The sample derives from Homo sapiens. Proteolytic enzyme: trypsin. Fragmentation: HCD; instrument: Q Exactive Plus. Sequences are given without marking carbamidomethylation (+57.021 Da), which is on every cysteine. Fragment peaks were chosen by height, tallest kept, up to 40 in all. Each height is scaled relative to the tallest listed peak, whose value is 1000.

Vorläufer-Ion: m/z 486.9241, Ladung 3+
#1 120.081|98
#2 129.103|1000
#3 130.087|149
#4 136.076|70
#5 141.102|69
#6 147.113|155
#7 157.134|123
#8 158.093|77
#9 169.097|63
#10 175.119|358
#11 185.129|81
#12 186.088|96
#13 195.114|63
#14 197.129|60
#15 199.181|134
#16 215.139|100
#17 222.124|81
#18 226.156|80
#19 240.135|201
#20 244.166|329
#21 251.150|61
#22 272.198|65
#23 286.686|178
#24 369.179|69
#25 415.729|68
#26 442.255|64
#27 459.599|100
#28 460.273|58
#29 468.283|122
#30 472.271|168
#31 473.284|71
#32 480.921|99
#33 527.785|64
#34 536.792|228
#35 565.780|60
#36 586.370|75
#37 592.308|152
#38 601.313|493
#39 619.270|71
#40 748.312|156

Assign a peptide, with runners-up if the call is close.
1. EKEELEEIRQR [99%]

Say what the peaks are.
y1 at 175.12 | y4^2 at 286.69 | y6^2 at 415.73 | y7^2 at 472.27 | y8^2 at 536.79 | y9^2 at 601.31 | y1-17 at 158.09 | y3-17 at 442.26 | y8-18^2 at 527.79 | y9-18^2 at 592.31 | b2-18 at 240.14 | b3-18 at 369.18 | precursor-18^3 at 480.92

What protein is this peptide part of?
RNA-binding protein 25 (RBM25, P49756), residues 539 to 549.

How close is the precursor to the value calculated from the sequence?
theoretical_mz=486.9231; error=+2.1 ppm.

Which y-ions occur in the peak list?
y1, y4, y6, y7, y8 and y9.